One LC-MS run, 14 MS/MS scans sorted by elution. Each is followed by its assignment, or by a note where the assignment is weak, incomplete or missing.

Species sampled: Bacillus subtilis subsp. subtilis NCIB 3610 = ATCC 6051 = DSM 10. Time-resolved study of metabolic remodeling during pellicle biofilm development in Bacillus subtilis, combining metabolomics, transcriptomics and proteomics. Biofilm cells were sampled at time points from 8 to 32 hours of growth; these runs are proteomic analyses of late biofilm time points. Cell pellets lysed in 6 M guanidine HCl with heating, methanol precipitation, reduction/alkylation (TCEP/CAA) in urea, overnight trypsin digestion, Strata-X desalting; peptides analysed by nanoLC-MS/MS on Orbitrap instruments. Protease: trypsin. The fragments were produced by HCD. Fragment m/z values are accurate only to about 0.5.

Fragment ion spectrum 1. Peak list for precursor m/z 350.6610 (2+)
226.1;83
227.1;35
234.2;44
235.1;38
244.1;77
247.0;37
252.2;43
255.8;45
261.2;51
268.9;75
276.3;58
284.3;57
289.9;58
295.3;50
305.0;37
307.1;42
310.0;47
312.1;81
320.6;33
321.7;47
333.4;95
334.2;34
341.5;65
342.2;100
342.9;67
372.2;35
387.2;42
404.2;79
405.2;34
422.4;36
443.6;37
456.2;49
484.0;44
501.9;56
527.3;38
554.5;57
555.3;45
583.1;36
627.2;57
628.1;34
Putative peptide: unassigned

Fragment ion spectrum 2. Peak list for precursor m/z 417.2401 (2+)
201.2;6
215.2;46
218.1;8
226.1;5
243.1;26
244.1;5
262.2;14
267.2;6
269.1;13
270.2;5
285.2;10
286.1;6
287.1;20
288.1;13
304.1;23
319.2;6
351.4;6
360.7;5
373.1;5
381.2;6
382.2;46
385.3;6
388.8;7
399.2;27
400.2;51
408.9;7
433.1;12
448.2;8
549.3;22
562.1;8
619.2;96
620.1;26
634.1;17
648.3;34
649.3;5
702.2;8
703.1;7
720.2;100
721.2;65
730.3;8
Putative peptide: no reliable match

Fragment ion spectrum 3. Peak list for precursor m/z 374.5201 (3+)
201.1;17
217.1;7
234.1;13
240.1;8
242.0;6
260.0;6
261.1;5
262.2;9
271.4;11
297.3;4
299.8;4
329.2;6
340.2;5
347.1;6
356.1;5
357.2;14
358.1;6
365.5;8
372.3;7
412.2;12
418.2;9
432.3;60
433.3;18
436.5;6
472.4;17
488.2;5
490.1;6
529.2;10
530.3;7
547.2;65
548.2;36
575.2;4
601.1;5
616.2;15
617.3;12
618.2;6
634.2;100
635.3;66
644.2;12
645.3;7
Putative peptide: none found

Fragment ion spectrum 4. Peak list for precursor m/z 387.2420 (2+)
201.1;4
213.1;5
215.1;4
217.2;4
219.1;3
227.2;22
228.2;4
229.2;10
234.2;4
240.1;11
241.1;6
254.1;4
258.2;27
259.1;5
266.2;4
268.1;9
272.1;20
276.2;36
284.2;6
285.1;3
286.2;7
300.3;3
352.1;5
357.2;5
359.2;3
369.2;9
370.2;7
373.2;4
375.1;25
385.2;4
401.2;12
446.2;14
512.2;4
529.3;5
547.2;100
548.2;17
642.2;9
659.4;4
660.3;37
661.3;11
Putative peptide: IITAVEK
Probability: 90%
Alternative assignments: none found
Monoisotopic mass: 772.4695 Da
Precursor mass error: -0.0 ppm
Bonds covered: 5 of 6
Fragment ions:
547.2 → y5
660.3 → y6
276.2 → y2
258.2 → y2-H2O
375.1 → y3
227.2 → b2
548.2 → y5+i
446.2 → y4
661.3 → y6+i
529.3 → y5-H2O
357.2 → y3-H2O
300.3 → a3

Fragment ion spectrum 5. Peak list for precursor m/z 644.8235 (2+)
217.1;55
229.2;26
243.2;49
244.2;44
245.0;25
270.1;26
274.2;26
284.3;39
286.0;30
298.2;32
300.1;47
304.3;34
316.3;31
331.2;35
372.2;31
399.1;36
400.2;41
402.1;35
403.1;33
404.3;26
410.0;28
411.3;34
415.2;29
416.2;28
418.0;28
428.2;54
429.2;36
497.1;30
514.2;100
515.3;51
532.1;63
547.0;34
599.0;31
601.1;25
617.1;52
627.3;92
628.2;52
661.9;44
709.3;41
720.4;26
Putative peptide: no reliable match

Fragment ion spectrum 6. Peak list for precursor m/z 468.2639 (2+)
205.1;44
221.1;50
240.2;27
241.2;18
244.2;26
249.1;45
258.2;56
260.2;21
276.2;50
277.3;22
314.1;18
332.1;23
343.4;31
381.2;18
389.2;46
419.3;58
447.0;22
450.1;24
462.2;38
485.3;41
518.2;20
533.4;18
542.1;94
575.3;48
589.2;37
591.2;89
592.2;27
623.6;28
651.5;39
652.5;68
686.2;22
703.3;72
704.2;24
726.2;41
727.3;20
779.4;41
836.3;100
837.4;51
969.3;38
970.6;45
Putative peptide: unassigned

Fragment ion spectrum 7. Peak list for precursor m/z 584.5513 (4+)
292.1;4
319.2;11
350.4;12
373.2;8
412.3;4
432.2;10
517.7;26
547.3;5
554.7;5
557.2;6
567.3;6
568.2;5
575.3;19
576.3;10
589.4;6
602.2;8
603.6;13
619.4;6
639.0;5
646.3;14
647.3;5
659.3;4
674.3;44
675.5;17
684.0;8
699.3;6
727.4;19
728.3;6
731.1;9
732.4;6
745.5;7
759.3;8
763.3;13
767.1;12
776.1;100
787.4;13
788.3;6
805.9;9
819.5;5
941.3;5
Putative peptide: not identified

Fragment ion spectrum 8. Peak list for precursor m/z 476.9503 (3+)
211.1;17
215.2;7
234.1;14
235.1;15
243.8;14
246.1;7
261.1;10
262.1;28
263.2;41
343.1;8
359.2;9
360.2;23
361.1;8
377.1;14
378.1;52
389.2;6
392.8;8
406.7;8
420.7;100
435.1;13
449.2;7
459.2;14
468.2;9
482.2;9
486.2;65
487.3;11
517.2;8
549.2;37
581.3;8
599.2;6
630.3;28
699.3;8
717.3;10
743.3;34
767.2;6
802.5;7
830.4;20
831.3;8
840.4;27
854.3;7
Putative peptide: MRQSLTLIPTLR
Probability: 80%
Alternative assignments: none found
Fragment ions:
486.2 → y4
830.4 → b7
243.8 → y4²⁺
487.3 → y4+i
717.3 → b6
468.2 → y4-H2O
359.2 → b6²⁺
831.3 → b7+i
581.3 → y5-H2O
699.3 → b6-H2O
406.7 → b7-H2O²⁺
389.2 → y3

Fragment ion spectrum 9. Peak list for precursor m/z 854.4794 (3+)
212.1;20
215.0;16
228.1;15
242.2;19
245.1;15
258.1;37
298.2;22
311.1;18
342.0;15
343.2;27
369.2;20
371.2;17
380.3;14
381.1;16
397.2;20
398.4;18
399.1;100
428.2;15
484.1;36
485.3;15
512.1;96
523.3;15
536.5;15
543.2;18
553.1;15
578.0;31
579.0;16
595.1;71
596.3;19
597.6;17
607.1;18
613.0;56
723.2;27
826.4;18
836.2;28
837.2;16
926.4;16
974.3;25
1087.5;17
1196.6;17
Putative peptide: unidentified

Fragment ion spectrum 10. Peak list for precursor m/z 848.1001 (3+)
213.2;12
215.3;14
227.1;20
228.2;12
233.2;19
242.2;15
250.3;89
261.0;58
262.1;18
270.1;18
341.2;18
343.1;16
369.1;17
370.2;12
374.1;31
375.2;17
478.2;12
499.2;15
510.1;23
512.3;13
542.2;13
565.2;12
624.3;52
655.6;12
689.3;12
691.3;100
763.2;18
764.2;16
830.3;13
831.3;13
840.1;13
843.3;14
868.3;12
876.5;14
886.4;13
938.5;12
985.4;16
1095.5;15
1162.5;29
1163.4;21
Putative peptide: (-17.03)-QFWLDRFADAPEVVSLADRAPR
Probability: 60%
Alternative assignments: none found
Fragment ions:
691.3 → y13²⁺
250.3 → y4²⁺
624.3 → y17³⁺
1162.5 → b9
1163.4 → b9+i
343.1 → y3
499.2 → y4
542.2 → y10²⁺
655.6 → y12²⁺
868.3 → y8-NH3

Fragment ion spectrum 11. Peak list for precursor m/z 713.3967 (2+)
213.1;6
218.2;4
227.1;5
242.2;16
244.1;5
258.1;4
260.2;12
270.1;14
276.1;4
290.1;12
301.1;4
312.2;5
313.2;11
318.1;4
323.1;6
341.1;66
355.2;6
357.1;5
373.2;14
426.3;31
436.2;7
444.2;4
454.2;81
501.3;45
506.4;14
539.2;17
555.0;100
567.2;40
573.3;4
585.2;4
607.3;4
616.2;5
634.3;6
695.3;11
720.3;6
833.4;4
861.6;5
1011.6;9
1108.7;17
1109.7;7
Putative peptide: WMPPELVALIEK
Probability: 40%
Alternative assignments: none found
Fragment ions:
555.0 → y10²⁺
1108.7 → y10
506.4 → y9²⁺
290.1 → a2
1011.6 → y9
1109.7 → y10+i
276.1 → y2
318.1 → b2
258.1 → y2-H2O
573.3 → y5
301.1 → b2-NH3

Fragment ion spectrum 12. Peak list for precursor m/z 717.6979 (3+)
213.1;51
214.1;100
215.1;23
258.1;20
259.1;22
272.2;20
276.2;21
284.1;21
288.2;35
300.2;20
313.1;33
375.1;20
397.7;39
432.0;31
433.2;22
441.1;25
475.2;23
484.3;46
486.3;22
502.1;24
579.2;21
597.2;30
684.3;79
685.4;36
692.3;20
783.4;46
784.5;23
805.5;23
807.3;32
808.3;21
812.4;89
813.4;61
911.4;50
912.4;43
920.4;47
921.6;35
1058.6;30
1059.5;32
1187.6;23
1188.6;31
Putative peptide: unassigned

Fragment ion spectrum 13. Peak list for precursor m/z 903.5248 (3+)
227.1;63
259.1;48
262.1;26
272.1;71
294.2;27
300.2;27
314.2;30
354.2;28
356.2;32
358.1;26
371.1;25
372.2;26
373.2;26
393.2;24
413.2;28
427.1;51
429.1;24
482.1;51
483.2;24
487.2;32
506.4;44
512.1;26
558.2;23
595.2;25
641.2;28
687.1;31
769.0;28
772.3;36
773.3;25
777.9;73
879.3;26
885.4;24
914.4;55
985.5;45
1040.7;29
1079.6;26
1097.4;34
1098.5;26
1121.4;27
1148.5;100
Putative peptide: GSVETAGITIGQNLTPALKVVATVIQK
Probability: 55%
Alternative assignments: none found
Fragment ions:
985.5 → y9
1097.4 → b12-NH3
487.2 → y4
641.2 → y6-H2O
358.1 → b8²⁺
371.1 → y3-NH3

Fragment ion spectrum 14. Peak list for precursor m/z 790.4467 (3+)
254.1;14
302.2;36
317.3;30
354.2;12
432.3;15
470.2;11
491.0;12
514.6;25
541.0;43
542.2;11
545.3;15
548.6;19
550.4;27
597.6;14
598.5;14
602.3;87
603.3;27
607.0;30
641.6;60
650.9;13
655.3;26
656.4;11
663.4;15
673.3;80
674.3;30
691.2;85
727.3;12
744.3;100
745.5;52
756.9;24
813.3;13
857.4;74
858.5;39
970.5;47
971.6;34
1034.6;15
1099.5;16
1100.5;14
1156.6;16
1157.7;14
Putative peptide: no reliable match